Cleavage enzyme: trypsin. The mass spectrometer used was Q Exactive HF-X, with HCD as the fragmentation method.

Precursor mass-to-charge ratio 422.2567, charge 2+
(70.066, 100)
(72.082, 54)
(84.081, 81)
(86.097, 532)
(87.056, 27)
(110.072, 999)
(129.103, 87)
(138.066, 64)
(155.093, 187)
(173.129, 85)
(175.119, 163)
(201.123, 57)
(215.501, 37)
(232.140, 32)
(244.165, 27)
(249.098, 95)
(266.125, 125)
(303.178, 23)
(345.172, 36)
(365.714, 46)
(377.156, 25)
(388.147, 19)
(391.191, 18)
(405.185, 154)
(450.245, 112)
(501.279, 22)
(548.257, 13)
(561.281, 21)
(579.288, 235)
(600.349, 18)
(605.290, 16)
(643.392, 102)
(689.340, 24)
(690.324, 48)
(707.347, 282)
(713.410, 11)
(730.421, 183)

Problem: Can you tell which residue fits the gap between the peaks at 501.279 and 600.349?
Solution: The gap is 99.070, which matches valine (V), residue mass 99.068.

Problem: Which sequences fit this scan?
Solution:
#1 ISGSRVPK [0.99]

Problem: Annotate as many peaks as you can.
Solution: 70.066 P immonium, 72.082 V immonium, 84.081 K-NH3 immonium, 86.097 L/I immonium, 129.103 y1-H2O, 173.129 a2, 201.123 b2, 244.165 y2, 365.714 y7²⁺, 501.279 b5, 600.349 b6, 643.392 y6, 730.421 y7

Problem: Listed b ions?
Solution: b2, b5 and b6.

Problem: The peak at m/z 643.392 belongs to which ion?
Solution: For m/z 643.392, the assignment is y6: the last 6 residues (GSRVPK), charge 1+.

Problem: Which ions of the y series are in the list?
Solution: y2, y6 and y7.